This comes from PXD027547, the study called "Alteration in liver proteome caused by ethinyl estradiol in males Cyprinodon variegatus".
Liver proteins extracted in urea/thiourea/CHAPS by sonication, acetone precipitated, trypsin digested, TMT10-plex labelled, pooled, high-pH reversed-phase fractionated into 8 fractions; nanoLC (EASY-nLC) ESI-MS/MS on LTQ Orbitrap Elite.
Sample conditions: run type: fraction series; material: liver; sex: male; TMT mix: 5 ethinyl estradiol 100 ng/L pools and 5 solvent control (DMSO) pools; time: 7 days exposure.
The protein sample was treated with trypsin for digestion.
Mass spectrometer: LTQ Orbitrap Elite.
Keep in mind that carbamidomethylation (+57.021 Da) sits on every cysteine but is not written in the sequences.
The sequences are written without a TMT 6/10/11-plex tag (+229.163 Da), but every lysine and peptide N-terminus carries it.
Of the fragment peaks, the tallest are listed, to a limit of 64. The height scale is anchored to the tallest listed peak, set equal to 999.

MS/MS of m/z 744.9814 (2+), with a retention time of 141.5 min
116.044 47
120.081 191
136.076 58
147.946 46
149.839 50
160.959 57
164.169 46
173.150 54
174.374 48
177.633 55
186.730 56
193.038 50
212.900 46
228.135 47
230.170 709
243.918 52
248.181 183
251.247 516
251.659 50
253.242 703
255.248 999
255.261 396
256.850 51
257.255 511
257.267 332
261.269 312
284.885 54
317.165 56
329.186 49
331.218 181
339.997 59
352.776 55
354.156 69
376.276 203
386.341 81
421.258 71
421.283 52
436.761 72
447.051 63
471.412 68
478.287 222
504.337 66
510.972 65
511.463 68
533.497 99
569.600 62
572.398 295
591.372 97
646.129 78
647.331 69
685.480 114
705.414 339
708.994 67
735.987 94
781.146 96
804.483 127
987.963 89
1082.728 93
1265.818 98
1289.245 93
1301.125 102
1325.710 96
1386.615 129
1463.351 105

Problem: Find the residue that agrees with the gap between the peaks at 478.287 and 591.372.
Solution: Gap 113.085: leucine or isoleucine (L/I), residue mass 113.084.

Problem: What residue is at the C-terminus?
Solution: Residue: lysine (K).

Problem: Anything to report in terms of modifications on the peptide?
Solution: Modifications to report: none.

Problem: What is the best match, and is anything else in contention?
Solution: {"TFINVLPVK": "99%"}

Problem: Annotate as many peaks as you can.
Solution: 376.276 = y1; 572.398 = y3; 685.480 = y4; 331.218 = b1; 478.287 = b2; 591.372 = b3; 705.414 = b4; 804.483 = b5; 120.081 = F immonium; 230.170 = intact tag

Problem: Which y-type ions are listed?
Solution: y1, y3 and y4.

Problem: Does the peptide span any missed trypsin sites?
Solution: No.